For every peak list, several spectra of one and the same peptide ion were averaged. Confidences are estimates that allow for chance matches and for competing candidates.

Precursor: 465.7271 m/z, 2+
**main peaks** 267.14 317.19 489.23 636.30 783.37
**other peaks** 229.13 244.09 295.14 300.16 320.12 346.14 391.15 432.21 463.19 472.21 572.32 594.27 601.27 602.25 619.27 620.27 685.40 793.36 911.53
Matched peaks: {"317.19": "y3", "432.21": "y4", "489.23": "y5", "636.30": "y6", "783.37": "y7", "295.14": "b2", "229.13": "y2-NH3", "300.16": "y3-NH3", "472.21": "y5-NH3", "619.27": "y6-NH3", "267.14": "a2", "244.09": "int GDA", "320.12": "int FGD", "391.15": "int FGDA", "620.27": "y6-NH3 isotope"}
Possible peptides:
* FFFGDAAR 0.99
Chemical formula: C45H59N11O11 | Share of listed intensity explained: 91% | Bonds covered: 5 of 7 | Residues the ladder does not order: A6-R8

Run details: Species: Zea mays. Fragmentation | CID.